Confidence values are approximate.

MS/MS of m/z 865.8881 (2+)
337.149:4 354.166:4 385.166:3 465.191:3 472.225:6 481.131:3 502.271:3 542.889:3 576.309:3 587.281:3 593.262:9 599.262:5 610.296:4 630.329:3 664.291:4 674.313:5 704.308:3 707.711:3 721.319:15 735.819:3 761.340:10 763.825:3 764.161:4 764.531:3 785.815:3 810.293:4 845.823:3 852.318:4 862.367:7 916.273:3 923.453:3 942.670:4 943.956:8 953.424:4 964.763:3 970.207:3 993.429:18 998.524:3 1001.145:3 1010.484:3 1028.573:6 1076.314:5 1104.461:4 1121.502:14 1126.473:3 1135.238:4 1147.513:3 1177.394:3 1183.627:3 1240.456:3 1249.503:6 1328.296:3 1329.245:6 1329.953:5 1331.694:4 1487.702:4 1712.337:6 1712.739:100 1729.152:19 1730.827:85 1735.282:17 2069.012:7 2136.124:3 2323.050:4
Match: QPQQQQMTSSYGGYK (strong, 90%)
PTMs: none | Intensity explained: 19% | Backbone bonds with an ion: 5 of 14
Peak assignments:
- 993.43: y9+
- 721.32: b6-NH3+
- 1121.50: y10+
- 761.34: y7+
- 593.26: b5-NH3+
- 674.31: y6+
- 337.15: b3-NH3+
- 1104.46: y10-NH3+
- 953.42: b8-NH3+
- 610.30: b5+
- 587.28: y5+
- 1126.47: b10-H2O+

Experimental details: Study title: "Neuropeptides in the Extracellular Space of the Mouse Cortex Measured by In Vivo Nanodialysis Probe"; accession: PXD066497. Sample source (organism): Mus musculus. A protease was not used on the sample before the peptides were measured. MS instrument: timsTOF Pro.